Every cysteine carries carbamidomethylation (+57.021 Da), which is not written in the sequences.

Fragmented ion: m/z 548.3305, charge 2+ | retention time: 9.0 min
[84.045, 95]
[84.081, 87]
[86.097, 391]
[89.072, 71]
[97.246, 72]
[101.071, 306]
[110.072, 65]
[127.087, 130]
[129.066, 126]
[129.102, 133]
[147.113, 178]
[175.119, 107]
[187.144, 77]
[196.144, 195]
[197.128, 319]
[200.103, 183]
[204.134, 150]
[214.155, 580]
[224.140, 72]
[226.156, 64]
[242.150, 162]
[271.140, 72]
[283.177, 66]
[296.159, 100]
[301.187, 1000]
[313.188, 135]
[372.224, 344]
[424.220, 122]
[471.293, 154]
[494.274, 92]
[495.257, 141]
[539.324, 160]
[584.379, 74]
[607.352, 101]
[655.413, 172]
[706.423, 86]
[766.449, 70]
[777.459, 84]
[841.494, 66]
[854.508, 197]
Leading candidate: QIAQAIVAPGK (confidence 99%)
Elemental formula: C49H86N14O14; Calculated monoisotopic mass: 1094.6448 Da; Error: +1.5 ppm; Explained intensity: 81%
Identified fragments:
imm Q-NH3	84.045
imm K-NH3	84.081
imm L/I	86.097
a1	101.071
y1-H2O	129.102
y1	147.113
int(AQ)	200.103
y2	204.134
a2	214.155
b2-H2O	224.140
b2	242.150
int(AQA)	271.140
y3-H2O	283.177
b3-NH3	296.159
y3	301.187
b3	313.188
y4	372.224
b4-NH3	424.220
y5	471.293
b5-H2O	494.274
b5-NH3	495.257
precursor-H2O(2+)	539.324
y6	584.379
b6-H2O	607.352
y7	655.413
b7-H2O	706.423
y8-NH3	766.449
b8-H2O	777.459
y9	854.508

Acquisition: Peptides were produced with trypsin as the protease. The instrument in this experiment was Q Exactive HF.